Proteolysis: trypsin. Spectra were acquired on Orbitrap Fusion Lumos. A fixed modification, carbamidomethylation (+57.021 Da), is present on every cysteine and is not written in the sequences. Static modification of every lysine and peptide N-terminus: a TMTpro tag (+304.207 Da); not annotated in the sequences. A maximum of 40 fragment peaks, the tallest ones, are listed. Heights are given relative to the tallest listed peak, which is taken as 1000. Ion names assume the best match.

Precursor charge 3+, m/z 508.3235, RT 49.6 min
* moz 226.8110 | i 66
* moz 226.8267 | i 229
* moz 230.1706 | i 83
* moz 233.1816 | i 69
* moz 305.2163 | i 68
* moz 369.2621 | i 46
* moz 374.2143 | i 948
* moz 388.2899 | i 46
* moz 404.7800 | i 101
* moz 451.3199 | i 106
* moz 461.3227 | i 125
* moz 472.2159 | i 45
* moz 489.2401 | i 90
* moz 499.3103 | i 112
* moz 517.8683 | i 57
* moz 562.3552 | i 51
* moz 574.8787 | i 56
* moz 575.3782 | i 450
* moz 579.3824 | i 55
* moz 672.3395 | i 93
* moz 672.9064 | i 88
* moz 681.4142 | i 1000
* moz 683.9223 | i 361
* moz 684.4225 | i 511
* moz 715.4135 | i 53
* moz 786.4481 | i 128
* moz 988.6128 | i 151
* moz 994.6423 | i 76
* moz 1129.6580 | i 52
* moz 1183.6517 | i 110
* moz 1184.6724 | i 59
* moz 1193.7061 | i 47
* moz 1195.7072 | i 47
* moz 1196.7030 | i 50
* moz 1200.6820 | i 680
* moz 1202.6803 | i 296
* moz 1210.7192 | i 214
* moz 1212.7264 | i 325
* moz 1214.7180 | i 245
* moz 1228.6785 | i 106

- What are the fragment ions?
  374.2143: y3 | 575.3782: b5^2+ | 786.4481: y7 | 461.3227: b3^2+ | 404.7800: b2^2+ | 489.2401: y4 | 305.2163: tag ion | 517.8683: b4^2+ | 715.4135: y6 | 369.2621: b1^2+ | 472.2159: y4-NH3

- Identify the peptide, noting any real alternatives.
  KALLDAQR (confident)

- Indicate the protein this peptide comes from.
  Cytidylate kinase (cmk, Q6MP09), residues 108 to 115.

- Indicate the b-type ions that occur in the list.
  b1, b2, b3, b4 and b5.

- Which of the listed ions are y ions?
  y3, y4, y6 and y7.